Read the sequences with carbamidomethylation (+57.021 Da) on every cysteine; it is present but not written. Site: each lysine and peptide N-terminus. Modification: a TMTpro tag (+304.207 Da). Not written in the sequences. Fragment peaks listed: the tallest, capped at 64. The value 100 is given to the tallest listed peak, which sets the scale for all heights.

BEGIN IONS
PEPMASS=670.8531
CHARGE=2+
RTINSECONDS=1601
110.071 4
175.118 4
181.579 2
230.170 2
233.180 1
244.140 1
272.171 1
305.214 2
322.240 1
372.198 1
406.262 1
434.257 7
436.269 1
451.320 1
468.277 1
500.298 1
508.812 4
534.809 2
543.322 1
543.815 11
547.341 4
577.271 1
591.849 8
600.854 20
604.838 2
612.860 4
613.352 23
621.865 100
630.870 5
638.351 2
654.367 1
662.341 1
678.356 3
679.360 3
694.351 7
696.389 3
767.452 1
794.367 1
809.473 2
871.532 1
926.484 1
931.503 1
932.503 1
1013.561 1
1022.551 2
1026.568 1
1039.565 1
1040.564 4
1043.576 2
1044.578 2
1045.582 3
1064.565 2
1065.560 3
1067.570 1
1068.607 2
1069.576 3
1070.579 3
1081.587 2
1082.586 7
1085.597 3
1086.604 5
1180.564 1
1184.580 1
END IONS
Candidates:
1. EIPARQS[+79.9663]R: 0.99
Modifications: phosphorylation on S7; Elemental formula: C47[13C]7H95N16[15N]2O19P; Backbone bonds with an ion: 5 of 7; Taxon: Mus musculus; Neutral mass: 1339.692 Da; Order not shown by the fragments: P3-R5
Assigned peaks: y1 = 175.118, y2-H3PO4 = 244.140, tag ion = 305.214, y3-H3PO4 = 372.198, a1 = 406.262, b1 = 434.257, b5 2+ = 436.269, b6 2+ = 500.298, b7-H3PO4 2+ = 534.809, b2 = 547.341, precursor-H3PO4 2+ = 621.865, precursor-NH3 2+ = 662.341, y6-H3PO4 = 696.389, y6 = 794.367, y7-H3PO4 = 809.473, b5 = 871.532, b7-H3PO4 = 1068.607

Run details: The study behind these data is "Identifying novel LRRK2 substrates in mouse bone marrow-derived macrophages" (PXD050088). The sample analysed here came from Mus musculus. Protease used: trypsin. Run on Orbitrap Eclipse, fragmented with HCD.